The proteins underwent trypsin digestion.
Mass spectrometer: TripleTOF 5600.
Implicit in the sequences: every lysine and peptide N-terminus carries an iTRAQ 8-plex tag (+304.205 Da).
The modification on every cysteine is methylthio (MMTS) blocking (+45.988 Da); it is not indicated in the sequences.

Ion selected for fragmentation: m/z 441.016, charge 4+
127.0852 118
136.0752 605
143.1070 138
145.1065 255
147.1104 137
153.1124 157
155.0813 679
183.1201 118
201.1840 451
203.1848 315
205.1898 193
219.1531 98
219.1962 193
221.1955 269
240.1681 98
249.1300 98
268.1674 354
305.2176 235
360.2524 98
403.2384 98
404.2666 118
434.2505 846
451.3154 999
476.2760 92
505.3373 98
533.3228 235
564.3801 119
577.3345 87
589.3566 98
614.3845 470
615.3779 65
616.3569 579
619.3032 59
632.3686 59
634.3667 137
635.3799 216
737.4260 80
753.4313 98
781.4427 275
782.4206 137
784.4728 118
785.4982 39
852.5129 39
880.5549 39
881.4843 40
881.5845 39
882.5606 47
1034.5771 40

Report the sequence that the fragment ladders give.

Taking the precursor at m/z 441.016 with its charge of 4+, we get a neutral mass of 1760.035 Da.

The y series is read from the C-terminus and starts from water plus a proton (19.018):
y1 451.3154: +432.2976 = K(+304.21)
y2 614.3845: +163.0691 = Y
y4 784.4728: +170.0883 = a gap that fits A + V, or G + L/I (order open)
Gap between the last y ion and the whole peptide (MH+): 976.57 = an open gap

Here is the b series, read from the N-terminus and starting from a proton (1.007):
b1 434.2505: +433.2432 = E with the terminal +304.21
b2 533.3228: +99.0723 = V
b3 634.3667: +101.0439 = T
b4 781.4427: +147.0760 = F
b 1034.5771: +253.1344 = a gap that fits P + R (order open)
Last b -> MH+ - H2O (whole peptide): 708.45 = an open gap

Between the cleavages of b 781.4427 and y 784.4728, by the precursor mass: 196.13 = a gap that fits P + V (order open)
Between the cleavages of b 1034.5771 and y 784.4728, by the precursor mass: 57.00 = G
Between the cleavages of b 1034.5771 and y 614.3845, by the precursor mass: 113.09 = L/I

Combined: EVTF(196.13 Da)GLYK. These steps give only the mass of each gap. Mass does not tell L from I, so L stands for either.

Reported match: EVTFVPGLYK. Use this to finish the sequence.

196.13 Da is VP, whose residues add up to 196.121.
Whole peptide: calculated 1760.033 Da, measured 1760.035.

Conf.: almost certain, 99%
Fragment assignments: 451.3154 -> y1; 614.3845 -> y2; 784.4728 -> y4; 434.2505 -> b1; 533.3228 -> b2; 634.3667 -> b3; 781.4427 -> b4; 1034.5771 -> b7; 616.3569 -> b3-H2O; 505.3373 -> a2; 127.0852 -> internal PG-CO; 155.0813 -> internal PG; 136.0752 -> imm. Y